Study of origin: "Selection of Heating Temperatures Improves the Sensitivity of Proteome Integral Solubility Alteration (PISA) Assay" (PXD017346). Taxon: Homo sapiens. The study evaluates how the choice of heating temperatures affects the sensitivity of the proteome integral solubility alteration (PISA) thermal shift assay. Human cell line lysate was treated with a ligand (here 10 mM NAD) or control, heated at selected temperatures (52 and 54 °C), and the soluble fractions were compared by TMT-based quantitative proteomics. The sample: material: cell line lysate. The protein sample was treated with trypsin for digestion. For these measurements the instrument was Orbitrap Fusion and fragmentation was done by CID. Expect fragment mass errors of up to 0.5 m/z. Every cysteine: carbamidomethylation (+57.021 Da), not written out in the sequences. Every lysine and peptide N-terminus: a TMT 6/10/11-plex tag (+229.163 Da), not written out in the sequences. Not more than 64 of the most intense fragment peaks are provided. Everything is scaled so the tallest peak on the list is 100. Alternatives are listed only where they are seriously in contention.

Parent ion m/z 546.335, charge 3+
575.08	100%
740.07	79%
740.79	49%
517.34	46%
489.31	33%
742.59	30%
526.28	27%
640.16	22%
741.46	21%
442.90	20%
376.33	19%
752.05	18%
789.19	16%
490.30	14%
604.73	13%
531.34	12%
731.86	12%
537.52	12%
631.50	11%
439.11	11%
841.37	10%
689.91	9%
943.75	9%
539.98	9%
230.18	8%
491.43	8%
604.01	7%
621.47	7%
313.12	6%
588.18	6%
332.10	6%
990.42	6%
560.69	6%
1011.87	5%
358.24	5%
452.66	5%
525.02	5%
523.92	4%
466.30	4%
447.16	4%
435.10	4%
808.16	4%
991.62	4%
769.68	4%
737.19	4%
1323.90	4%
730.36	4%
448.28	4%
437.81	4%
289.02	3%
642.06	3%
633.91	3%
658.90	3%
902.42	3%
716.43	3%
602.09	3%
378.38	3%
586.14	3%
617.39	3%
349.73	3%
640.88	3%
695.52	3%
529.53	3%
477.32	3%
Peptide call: EALLLLEDIK plus a sodium ion in place of a proton (+21.982 Da), site not determined (confidence 0.40)
Neutral mass: 1635.983 Da
Labelled peaks:
y1-H2O 358.24
y1 376.33
y4++ 378.38
y2 489.31
y2 13C 490.30
b7++ 517.34
b8++ 575.08
y8++ 604.73
y9++ 640.16
b5 769.68